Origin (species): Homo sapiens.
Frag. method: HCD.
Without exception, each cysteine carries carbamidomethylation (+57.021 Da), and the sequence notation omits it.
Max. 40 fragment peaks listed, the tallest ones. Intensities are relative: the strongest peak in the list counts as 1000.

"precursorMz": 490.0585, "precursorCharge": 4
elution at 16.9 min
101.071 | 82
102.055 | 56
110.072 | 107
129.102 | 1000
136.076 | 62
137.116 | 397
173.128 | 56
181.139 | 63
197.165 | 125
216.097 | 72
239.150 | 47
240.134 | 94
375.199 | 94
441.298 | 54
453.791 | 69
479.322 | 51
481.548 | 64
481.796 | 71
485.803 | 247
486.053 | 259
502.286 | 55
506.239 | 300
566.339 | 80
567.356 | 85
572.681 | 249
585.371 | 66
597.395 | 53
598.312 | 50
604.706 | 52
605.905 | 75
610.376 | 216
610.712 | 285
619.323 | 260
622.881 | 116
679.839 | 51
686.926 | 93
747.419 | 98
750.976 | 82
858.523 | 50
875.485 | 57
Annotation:
  101.071 immonium Q
  102.055 immonium E
  216.097 internal-SQ
  375.199 y3
  485.803 p-NH3++++
  486.053 p-NH3++++ 13C
  502.286 y8++
  506.239 y4
  566.339 y9++
  567.356 b5-H2O
  572.681 y14+++
  585.371 b5
  597.395 b10-NH3++
  605.905 b10++
  610.376 y15+++
  610.712 y15+++ 13C
  619.323 y5
  622.881 y10++
  686.926 y11++
  747.419 y6
  750.976 y12++
  858.523 y14++
  875.485 y7
Assignment: KISQKKLKKQKLMARE
Conf.: very high, 99%
Precursor error: +1.0 ppm
Explained intensity: 56%
Bonds covered: 12 of 15
Protein's organism: Homo sapiens
Measured neutral mass: 1956.205 Da